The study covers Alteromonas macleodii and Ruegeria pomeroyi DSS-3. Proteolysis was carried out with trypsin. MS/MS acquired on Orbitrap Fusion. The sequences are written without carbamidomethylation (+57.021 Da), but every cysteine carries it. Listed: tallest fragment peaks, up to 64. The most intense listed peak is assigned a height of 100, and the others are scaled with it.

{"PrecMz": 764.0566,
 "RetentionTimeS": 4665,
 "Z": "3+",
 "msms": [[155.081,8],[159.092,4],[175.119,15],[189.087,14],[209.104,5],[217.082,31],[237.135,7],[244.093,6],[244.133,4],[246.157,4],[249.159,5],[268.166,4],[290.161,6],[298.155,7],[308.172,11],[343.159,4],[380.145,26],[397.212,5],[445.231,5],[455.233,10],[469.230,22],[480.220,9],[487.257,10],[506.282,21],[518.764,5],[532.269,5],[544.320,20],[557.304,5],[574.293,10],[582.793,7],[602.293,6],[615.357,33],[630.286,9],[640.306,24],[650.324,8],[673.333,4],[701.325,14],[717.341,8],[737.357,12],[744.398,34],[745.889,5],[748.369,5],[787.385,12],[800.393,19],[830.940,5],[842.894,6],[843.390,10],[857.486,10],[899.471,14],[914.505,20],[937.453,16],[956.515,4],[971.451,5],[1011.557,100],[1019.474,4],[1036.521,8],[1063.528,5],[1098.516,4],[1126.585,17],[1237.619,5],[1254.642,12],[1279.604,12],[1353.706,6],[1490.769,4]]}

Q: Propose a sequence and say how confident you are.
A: SEYLHAVHVQDPGLEAGQIAR
Certainty: almost certain, 99%

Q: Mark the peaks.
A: 155.08 = PG internal, 175.12 = y1, 189.09 = a2, 209.10 = HA internal, 217.08 = b2, 237.14 = VH internal, 244.09 = QD internal, 246.16 = y2, 268.17 = PGL internal, 308.17 = HAV internal, 343.16 = VQD internal, 380.15 = b3, 445.23 = HAVH internal, 469.23 = b8^2+, 480.22 = HVQD internal, 506.28 = y10^2+, 518.76 = b9^2+, 544.32 = y5, 582.79 = b10^2+, 602.29 = a5, 615.36 = y6, 630.29 = b5, 640.31 = b11^2+, 673.33 = a6, 701.33 = b6, 717.34 = b13^2+, 744.40 = y7, 745.89 = y14^2+, 800.39 = b7, 830.94 = y16^2+, 857.49 = y8, 899.47 = y17^2+, 914.51 = y9, 937.45 = b8, 1011.56 = y10, 1036.52 = b9, 1126.59 = y11, 1237.62 = y12-NH3, 1254.64 = y12, 1279.60 = b11, 1353.71 = y13, 1490.77 = y14

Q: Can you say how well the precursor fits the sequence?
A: The theoretical value, m/z 764.0573, yields a relative error of -1.0 ppm.